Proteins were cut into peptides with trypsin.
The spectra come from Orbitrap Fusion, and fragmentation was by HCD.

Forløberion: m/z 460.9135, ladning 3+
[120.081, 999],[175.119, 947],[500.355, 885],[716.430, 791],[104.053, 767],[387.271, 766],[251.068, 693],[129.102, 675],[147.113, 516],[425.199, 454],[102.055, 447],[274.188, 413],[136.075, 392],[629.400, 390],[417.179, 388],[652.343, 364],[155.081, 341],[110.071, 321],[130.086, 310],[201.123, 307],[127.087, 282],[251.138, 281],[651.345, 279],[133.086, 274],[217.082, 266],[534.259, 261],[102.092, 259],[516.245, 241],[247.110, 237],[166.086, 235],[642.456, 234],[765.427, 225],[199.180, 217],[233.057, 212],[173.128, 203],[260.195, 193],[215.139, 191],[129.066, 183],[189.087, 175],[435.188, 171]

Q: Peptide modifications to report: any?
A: Yes: oxidation on M2.

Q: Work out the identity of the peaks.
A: 175.12: y1 +R, 274.19: y2 +V, 387.27: y3 +I, 500.36: y4 +L, 629.40: y5 +E, 716.43: y6 +S, 247.11: b2 +VM[Oxidation], 435.19: b4 +ST, 534.26: b5 +V, 417.18: b4-H2O, 516.25: b5-H2O, 102.06: immonium E, 104.05: immonium M

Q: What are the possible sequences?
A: VM[Oxidation]STVMSELIVR - very strong, 99%

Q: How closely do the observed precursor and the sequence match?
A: Calculation gives m/z 460.9124, hence an error of +2.5 ppm.

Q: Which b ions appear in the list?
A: b2, b4 and b5.

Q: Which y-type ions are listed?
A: y1, y2, y3, y4, y5 and y6.